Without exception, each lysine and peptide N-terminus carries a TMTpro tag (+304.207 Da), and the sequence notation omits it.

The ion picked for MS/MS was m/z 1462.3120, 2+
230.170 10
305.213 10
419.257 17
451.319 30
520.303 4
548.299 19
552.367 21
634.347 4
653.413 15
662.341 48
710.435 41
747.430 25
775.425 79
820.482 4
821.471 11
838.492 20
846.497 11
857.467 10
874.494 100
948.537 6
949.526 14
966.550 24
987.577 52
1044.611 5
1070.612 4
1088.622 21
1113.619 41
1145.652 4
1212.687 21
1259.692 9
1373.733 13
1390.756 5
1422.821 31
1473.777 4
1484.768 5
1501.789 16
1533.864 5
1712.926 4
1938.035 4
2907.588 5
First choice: NENLVITGNNQPIVFQQGTTK
Probability correct: 0.99
Chemical formula: C116[13C]14H213N31[15N]4O40 | Matched intensity: 95% | Cleavages seen: 19 of 20 | Observed mass: 2922.609 Da
Peak assignments: y1 at 451.32 | y2 at 552.37 | y3 at 653.41 | y4 at 710.44 | y5 at 838.49 | y6 at 966.55 | y7 at 1113.62 | y8 at 1212.69 | y10 at 1422.82 | b1 at 419.26 | b2 at 548.30 | b3 at 662.34 | b4 at 775.43 | b5 at 874.49 | b6 at 987.58 | b7 at 1088.62 | b8 at 1145.65 | b9 at 1259.69 | b10 at 1373.73 | b11 at 1501.79 | y5-H2O at 820.48 | y5-NH3 at 821.47 | y6-H2O at 948.54 | y6-NH3 at 949.53 | y11-NH3 at 1533.86 | b5-NH3 at 857.47 | b7-H2O at 1070.61 | b11-NH3 at 1484.77 | a2 at 520.30 | a3 at 634.35 | a4 at 747.43 | a5 at 846.50 | tag ion at 305.21

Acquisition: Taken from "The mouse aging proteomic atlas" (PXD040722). The sample derives from Mus musculus. The sample: strain: C57BL/6J; genotype: wild type; mixed in run: ages 6, 15, 24 and 30 months. Cleavage enzyme: trypsin. Acquired on Orbitrap Fusion Lumos.